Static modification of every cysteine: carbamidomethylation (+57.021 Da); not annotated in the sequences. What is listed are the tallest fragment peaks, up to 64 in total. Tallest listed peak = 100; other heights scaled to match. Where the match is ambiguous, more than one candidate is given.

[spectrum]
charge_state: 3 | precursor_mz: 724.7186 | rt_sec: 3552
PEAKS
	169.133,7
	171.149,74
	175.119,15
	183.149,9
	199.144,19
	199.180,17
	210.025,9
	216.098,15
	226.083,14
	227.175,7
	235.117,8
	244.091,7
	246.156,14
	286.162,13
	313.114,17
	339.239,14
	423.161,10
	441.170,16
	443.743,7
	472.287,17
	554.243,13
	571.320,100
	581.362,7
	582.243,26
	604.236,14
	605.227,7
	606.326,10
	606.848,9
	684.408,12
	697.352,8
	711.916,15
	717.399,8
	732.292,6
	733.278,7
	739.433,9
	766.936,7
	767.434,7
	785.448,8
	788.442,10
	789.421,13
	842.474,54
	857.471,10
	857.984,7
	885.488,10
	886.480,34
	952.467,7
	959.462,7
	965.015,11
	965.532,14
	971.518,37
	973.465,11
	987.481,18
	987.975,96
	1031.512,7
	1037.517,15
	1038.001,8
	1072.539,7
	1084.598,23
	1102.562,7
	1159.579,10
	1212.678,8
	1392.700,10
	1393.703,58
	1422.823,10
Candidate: ENSQYQPIKLQ(deam)GTLPVEAR
Conf.: 99%
Elemental formula: C95H154N26O32; Calculated monoisotopic mass: 2171.1222 Da; Error: +5.4 ppm; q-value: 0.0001; Source protein: Complement C5 (C5, P01031); Measured neutral mass: 2171.134 Da
Interpreted peaks: 175.12 (y1) | 216.10 (a2) | 226.08 (b2-H2O) | 244.09 (b2) | 246.16 (y2) | 286.16 (y5^2) | 313.11 (b3-H2O) | 339.24 (internal PIK) | 441.17 (b4-H2O) | 571.32 (y5) | 581.36 (internal PIKLQ(deam)) | 604.24 (b5-H2O) | 605.23 (b5-NH3) | 606.85 (y11^2) | 684.41 (y6) | 711.92 (y13^2) | 732.29 (b6-H2O) | 733.28 (b6-NH3) | 766.94 (y14-H2O^2) | 767.43 (y7-H2O) | 785.45 (y7) | 842.47 (y8) | 857.47 (y15^2) | 965.02 (y17^2) | 971.52 (y9) | 1084.60 (y10) | 1212.68 (y11) | 1422.82 (y13)

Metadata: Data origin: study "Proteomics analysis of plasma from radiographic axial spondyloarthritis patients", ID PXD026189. The sample analysed here came from Homo sapiens. Sample conditions: material: depleted plasma; treatment: adalimumab; clinical group: axial spondyloarthritis, non-responder. Proteins were proteolysed with trypsin. The mass spectrometer used for acquisition was Q Exactive HF.